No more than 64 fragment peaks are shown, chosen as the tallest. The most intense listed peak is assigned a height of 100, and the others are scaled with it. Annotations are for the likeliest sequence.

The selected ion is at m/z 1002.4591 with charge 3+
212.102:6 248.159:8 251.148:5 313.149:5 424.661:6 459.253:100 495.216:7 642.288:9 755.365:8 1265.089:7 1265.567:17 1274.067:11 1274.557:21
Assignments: y2 +TK = 248.159, y4 +PN = 459.253, b4 = 495.216, b5 +F = 642.288, b6 +I = 755.365, b21(2+) = 1274.067, b21-NH3(2+) = 1265.567, int PN = 212.102, int PNT = 313.149
Candidate: EVEHFIKEVEGDDNDRIYENDPNTK
Certainty: 0.60
Neutral mass: 3004.355 Da

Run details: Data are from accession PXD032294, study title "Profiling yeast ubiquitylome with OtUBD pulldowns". Species sampled: Saccharomyces cerevisiae. Recorded for this sample: material: whole cell lysate, affinity pulldown eluate; medium: YPD; time: mid-exponential phase. The proteins underwent trypsin digestion. MS/MS acquired on Q Exactive.